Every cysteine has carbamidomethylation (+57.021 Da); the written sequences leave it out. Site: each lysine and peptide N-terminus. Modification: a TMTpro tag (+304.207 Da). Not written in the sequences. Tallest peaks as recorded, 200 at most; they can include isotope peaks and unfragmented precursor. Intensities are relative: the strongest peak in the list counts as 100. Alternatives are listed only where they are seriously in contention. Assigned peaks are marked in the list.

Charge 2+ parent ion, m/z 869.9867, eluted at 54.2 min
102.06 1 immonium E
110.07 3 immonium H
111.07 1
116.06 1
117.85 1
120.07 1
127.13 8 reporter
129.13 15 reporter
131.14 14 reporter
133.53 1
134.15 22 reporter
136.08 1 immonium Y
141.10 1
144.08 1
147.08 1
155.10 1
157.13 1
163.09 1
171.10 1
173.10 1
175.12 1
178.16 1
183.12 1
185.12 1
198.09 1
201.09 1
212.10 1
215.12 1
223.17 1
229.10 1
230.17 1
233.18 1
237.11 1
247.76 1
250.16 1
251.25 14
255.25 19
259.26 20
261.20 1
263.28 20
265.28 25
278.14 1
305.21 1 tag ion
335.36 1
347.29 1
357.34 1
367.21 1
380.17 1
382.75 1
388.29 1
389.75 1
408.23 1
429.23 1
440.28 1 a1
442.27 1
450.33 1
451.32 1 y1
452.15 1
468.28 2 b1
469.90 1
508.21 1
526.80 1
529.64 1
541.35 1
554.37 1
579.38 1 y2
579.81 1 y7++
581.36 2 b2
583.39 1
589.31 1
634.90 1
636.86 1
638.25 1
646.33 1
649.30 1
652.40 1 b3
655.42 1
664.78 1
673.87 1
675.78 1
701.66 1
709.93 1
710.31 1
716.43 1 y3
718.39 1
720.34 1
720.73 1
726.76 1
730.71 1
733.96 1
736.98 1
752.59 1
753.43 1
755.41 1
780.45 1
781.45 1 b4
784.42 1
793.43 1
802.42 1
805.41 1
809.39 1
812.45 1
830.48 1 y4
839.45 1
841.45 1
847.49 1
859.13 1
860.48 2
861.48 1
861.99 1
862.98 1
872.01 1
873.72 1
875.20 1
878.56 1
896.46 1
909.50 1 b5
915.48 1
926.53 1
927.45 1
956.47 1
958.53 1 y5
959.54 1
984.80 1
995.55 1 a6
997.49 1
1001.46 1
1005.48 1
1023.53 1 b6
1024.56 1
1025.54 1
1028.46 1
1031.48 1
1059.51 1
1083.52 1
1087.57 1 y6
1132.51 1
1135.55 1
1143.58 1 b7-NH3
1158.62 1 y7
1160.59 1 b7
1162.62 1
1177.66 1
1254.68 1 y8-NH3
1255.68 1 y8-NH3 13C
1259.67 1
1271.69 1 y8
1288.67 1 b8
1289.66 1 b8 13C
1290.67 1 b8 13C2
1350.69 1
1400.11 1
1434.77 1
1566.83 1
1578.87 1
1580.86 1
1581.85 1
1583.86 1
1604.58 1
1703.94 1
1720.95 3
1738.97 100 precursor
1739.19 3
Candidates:
1. YLAEQNHQK - fairly confident, 90%
Modified residues: only the fixed ones
Elemental formula: C65[13C]14H125N17[15N]4O22
Calculated monoisotopic mass: 1737.9659 Da
Intensity explained: 57%
Backbone bonds with an ion: 8 of 8
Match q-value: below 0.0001
Order taken from the database: none

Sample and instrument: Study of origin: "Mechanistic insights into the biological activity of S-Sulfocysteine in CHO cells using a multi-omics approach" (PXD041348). Sample from Cricetulus griseus. The sample: run type: fraction series; strain: CHO-K1 GS; material: cells; extract: tryptic peptides, high pH reversed-phase fraction; fraction: fraction 3. Digestion was done with trypsin. Analysis was carried out on timsTOF Pro.